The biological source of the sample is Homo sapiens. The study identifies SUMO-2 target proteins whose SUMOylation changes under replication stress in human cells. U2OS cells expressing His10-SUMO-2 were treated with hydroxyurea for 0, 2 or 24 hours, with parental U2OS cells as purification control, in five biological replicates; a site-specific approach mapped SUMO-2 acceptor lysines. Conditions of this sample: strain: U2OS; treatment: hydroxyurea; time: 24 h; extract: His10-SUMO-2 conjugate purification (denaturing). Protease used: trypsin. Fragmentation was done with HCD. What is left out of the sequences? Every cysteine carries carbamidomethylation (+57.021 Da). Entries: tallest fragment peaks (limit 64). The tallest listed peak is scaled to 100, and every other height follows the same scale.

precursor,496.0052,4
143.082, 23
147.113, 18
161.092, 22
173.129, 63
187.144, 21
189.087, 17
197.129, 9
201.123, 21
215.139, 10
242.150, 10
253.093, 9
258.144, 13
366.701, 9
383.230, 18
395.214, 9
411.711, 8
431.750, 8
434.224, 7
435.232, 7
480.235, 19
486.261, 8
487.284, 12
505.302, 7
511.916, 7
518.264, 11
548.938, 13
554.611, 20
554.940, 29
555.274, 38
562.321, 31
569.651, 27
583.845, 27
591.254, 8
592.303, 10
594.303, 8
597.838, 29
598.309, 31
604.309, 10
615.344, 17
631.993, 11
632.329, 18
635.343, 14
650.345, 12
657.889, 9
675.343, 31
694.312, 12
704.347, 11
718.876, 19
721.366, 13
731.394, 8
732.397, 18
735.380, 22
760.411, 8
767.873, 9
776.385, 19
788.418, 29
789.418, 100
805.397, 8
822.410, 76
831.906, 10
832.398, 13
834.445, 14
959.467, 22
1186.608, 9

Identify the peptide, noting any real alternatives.
STLQDHLNIHSGDRPYK, 0.99

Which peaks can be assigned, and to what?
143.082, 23 ?
147.113, 18 y(1)
161.092, 22 a(2)
173.129, 63 ?
187.144, 21 ?
189.087, 17 b(2)
197.129, 9 ?
201.123, 21 ?
215.139, 10 ?
242.150, 10 ?
253.093, 9 ?
258.144, 13 ?
366.701, 9 ?
383.230, 18 ?
395.214, 9 ?
411.711, 8 y(7)++
431.750, 8 ?
434.224, 7 ?
435.232, 7 ?
480.235, 19 y(8)++
486.261, 8 ?
487.284, 12 ?
505.302, 7 ?
511.916, 7 ?
518.264, 11 ?
548.938, 13 ?
554.611, 20 ?
554.940, 29 ?
555.274, 38 ?
562.321, 31 ?
569.651, 27 ?
583.845, 27 ?
591.254, 8 ?
592.303, 10 ?
594.303, 8 ?
597.838, 29 ?
598.309, 31 y(15)+++
604.309, 10 ?
615.344, 17 ?
631.993, 11 y(16)+++
632.329, 18 y(16)+++ 13C
635.343, 14 ?
650.345, 12 y(11)++
657.889, 9 ?
675.343, 31 ?
694.312, 12 ?
704.347, 11 ?
718.876, 19 y(12)++
721.366, 13 ?
731.394, 8 ?
732.397, 18 ?
735.380, 22 y(6)
760.411, 8 ?
767.873, 9 y(13)-NH3++
776.385, 19 y(13)++
788.418, 29 ?
789.418, 100 ?
805.397, 8 y(7)-NH3
822.410, 76 y(7)
831.906, 10 y(14)-NH3++
832.398, 13 ?
834.445, 14 ?
959.467, 22 y(8)
1186.608, 9 y(10)

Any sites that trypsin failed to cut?
Missed cleavages: none.

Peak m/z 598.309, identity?
mz=598.309; ion=y(15)+++; description=the last 15 residues (LQDHLNIHSGDRPYK), charge 3+

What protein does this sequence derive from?
Zinc finger and BTB domain-containing protein 6 (ZBTB6, Q15916), residues 367 to 383.